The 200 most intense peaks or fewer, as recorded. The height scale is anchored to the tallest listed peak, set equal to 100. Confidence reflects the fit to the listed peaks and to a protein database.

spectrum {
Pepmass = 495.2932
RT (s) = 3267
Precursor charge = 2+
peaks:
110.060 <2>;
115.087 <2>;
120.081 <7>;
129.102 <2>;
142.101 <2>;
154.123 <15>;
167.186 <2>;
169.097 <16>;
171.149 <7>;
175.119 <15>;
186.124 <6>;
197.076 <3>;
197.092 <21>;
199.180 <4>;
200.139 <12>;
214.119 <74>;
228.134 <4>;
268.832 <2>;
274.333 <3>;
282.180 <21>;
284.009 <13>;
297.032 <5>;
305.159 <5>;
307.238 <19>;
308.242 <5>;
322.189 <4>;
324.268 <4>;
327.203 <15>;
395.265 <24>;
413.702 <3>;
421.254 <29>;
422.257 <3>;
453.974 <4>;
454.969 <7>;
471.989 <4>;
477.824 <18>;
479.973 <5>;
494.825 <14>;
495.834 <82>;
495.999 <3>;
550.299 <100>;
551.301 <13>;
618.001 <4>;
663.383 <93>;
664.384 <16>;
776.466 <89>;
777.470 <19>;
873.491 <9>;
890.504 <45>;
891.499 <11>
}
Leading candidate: VNLLEVFR [leaning]; alternatively VNLIEVFR [doubtful]
These differ only by I and L, which have the same mass.
Measured neutral mass: 988.572 Da
Assigned peaks, assuming the first: 550.30 (y4), 663.38 (y5), 776.47 (y6), 214.12 (b2), 890.50 (y7), 421.25 (y3), 197.09 (b2-NH3), 777.47 (y6 13C), 664.38 (y5 13C), 327.20 (b3), 175.12 (y1), 551.30 (y4 13C), 200.14 (internal NL-CO), 891.50 (y7 13C), 873.49 (y7-NH3), 120.08 (immonium F), 186.12 (a2), 305.16 (y2-NH3), 228.13 (internal NL), 322.19 (y2), 422.26 (y3 13C)

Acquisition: The specimen is from Homo sapiens. For these spectra the fragmentation method was HCD.